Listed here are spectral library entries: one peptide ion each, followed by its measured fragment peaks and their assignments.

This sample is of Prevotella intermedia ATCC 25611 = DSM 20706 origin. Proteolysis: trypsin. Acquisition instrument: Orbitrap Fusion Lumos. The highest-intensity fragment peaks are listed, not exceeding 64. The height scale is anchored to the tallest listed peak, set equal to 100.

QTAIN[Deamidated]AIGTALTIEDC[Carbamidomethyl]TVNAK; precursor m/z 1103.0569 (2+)
120.081; 11
129.102; 23 y1-18
147.113; 20 y1
157.133; 16 AI-28 internal
185.128; 15 AI internal
212.103; 42 b2-18
215.139; 13 LT internal
229.118; 11 IN[Deamidated] internal
230.113; 68 b2
242.150; 10 AIG internal
266.113; 13
268.166; 12 TAI-18 internal
283.140; 46 b3-18
286.177; 14 TAI internal
300.156; 42 AIN[Deamidated] internal
301.151; 51 b3
315.167; 13 y3-17
332.193; 46 y3
343.197; 11 AIGT internal
368.229; 14
369.214; 47
371.193; 16 AIN[Deamidated]A internal
396.225; 23 b4-18
397.208; 32 b4-17
414.234; 19 b4
426.234; 19
431.262; 21 y4
444.246; 12
454.229; 12
469.204; 20
472.240; 12
487.214; 14
511.251; 61 b5-18
512.236; 56 b5-17
529.266; 15 b5
532.308; 20 y5
539.318; 15
582.289; 62 b6-18
583.278; 27 b6-17
600.300; 22 b6
668.360; 15
692.340; 49 y6
695.373; 16 b7-18
713.385; 12 b7
722.340; 11
725.383; 11
807.368; 40 y7
818.344; 11
918.406; 11 y8-18
936.410; 48 y8
1049.494; 30 y9
1055.578; 12 b11
1125.522; 11
1150.542; 51 y10
1263.626; 34 y11
1334.661; 46 y12
1346.597; 10
1435.710; 29 y13
1474.722; 19 y14-18
1492.730; 100 y14
1605.818; 27 y15
1676.845; 15 y16
1791.873; 10 y17
1792.875; 15 y17 13C
Match confidence: near certain

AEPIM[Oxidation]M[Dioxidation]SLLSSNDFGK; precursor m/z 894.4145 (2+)
106.571; 6
119.864; 7
120.080; 13 imm. F
121.938; 7
129.000; 8
129.102; 50 y1-18
130.086; 9 y1-17
130.741; 7
136.075; 14
136.583; 8
140.211; 8
144.514; 8
147.112; 24 y1
155.081; 13
165.424; 8
173.092; 16 a2
175.119; 29
178.241; 70
183.149; 74
183.676; 10
187.107; 14 y2-17
197.129; 10
201.086; 14 b2
204.134; 36 y2
211.144; 40
224.595; 9
255.814; 11
276.101; 10
298.138; 15 b3
350.136; 11
351.203; 38 y3
354.173; 12
358.179; 44 PIM[Oxidation] internal
403.162; 13
421.173; 14
452.154; 12
466.230; 16 y4
521.209; 16 PIM[Oxidation]M[Dioxidation] internal
549.230; 24
554.627; 12
573.263; 16
580.275; 15 y5
608.245; 15 PIM[Oxidation]M[Dioxidation]S internal
648.300; 35
667.305; 35 y6
703.312; 12
754.338; 100 y7
762.373; 31 y14-64(2+)
785.452; 53
786.379; 12
794.374; 19 y14(2+)
794.873; 36
867.422; 64 y8
885.502; 31
980.506; 22 y9
1026.630; 20
1067.535; 43 y10
1139.716; 23
1150.562; 16
1230.562; 21 y11
1304.310; 14
1313.597; 23 y12-64
1314.608; 26 y12-64 13C
1377.599; 22 y12
Match confidence: very likely